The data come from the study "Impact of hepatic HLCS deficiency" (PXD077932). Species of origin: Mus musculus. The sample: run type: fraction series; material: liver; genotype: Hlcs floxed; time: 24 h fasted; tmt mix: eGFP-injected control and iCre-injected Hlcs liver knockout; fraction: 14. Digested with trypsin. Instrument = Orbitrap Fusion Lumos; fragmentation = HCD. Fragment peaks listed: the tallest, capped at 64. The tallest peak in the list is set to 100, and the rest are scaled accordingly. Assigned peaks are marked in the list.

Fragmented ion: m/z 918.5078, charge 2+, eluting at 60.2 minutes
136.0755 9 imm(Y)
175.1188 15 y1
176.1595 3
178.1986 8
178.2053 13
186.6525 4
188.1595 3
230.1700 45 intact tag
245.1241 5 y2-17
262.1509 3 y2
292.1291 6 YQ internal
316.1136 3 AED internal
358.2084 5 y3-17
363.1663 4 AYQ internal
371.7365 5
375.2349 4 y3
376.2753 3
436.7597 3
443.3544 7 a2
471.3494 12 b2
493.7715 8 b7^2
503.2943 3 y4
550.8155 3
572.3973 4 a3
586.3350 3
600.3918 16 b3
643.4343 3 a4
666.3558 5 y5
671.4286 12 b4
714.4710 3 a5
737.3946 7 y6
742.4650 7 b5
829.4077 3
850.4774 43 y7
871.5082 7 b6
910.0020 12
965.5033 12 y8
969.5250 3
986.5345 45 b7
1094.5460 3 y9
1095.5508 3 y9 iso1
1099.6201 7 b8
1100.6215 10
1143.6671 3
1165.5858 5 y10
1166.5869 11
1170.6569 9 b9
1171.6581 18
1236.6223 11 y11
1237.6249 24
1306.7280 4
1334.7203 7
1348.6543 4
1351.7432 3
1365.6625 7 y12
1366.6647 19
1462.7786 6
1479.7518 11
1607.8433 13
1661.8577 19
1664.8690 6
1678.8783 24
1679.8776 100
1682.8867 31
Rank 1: K(+229.16)LEAAEDIAYQLSR [favoured]; else (+229.16)-KLEAAEDIAYQLSR [outside chance]
Observed mass: 1835.001 Da